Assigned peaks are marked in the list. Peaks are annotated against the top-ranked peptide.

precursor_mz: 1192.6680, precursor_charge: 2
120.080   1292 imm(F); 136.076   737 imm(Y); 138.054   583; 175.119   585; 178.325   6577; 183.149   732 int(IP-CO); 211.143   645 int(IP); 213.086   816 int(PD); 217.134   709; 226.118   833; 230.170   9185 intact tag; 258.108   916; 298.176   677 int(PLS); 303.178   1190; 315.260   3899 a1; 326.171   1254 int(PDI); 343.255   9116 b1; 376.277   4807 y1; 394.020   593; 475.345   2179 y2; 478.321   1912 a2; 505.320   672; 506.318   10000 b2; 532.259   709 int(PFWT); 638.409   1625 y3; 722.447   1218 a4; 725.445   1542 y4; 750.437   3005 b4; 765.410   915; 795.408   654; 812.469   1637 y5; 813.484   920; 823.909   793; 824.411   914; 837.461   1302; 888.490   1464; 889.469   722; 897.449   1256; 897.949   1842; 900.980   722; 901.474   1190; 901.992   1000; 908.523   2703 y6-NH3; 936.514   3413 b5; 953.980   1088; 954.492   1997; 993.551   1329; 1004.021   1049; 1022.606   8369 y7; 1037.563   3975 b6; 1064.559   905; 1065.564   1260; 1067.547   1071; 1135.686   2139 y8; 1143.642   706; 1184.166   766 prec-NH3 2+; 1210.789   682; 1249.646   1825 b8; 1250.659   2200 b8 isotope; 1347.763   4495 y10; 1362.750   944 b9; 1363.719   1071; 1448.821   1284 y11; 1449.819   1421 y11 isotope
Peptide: [TMT6plex]-IYPFWTPDIPLSSYVK[TMT6plex]
Estimated probability: 0.99
Modified residues: a TMT 6/10/11-plex tag on the N-terminus and a TMT 6/10/11-plex tag on K16
Molecular formula: C112[13C]8H176N20[15N]2O28
Mass error: -0.8 ppm
Explained intensity: 71%
Bond coverage: 12 of 15
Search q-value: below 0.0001
Protein: Tetratricopeptide repeat protein 38 (TTC38, Q5R3I4)
Organism: Homo sapiens
Neutral mass: 2383.321 Da
Order taken from the database: P3-F4, P7-D8, P10-L11

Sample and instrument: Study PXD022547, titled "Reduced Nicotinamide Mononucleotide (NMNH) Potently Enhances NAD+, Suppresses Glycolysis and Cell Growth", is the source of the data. Sample from Homo sapiens. Digested with trypsin. These are HCD spectra acquired on Orbitrap Fusion Lumos.